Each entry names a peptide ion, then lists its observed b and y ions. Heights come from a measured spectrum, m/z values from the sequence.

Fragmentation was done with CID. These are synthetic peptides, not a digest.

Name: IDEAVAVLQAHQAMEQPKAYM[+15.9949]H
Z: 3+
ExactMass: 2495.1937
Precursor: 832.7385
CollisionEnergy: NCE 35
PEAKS
949.46 999 = y16²⁺
779.35 700 = y13²⁺
762.36 439 = y6
698.37 302 = b7
867.93 287 = b16²⁺
743.83 276 = y12²⁺
599.30 205 = b6
429.20 187 = b4
675.30 154 = y11²⁺
803.90 149 = b15²⁺
528.27 141 = b5
1097.55 124 = b20²⁺
739.38 122 = b14²⁺
939.51 120 = b9
1010.55 105 = b10
1019.46 104 = y8
673.86 104 = b13²⁺
358.16 88 = b3
1150.50 79 = y9
611.27 77 = y10²⁺
1346.71 76 = b13
1734.85 67 = b16
466.18 65 = y3
890.42 65 = y7
665.31 60 = y5
1606.79 58 = b15
1147.61 57 = b11
381.68 56 = y6²⁺
638.34 56 = b12²⁺
510.23 55 = y8²⁺
1221.54 55 = y10
537.21 49 = y4
574.31 49 = b11²⁺
1016.02 47 = b19²⁺
1275.67 44 = b12
1477.75 39 = b14
916.45 38 = b17²⁺
303.11 31 = y2
445.71 27 = y7²⁺
575.75 25 = y9²⁺
333.16 19 = y5²⁺
1349.60 18 = y11
269.11 11 = y4²⁺
1557.69 10 = y13
980.50 9 = b18²⁺
1685.75 4 = y14
//

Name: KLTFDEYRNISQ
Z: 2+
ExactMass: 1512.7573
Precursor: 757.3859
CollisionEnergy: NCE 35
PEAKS
684.35 999 = b11²⁺
1272.59 883 = y10
640.84 764 = b10²⁺
909.44 738 = y7
1024.47 463 = y8
780.40 463 = y6
605.33 386 = b5
1171.54 380 = y9
1385.67 360 = y11
1280.66 245 = b10
617.34 211 = y5
734.37 176 = b6
693.34 162 = y11²⁺
584.29 147 = b9²⁺
1367.70 133 = b11
1053.54 115 = b8
897.44 80 = b7
234.11 67 = y2
242.19 63 = b2
1167.58 59 = b9
490.30 55 = b4
343.23 37 = b3
527.27 26 = b8²⁺
461.24 14 = y4
455.22 12 = y7²⁺
347.19 10 = y3
586.27 9 = y9²⁺
636.80 7 = y10²⁺
449.22 6 = b7²⁺
512.74 4 = y8²⁺
//

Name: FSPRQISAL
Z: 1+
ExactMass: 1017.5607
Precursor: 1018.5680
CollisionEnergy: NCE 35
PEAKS
784.47 999 = y7
887.47 882 = b8
488.26 787 = b4
616.32 300 = b5
729.40 284 = b6
816.44 226 = b7
687.41 171 = y6
871.50 160 = y8
531.31 84 = y5
403.26 10 = y4
332.16 6 = b3
290.17 4 = y3
//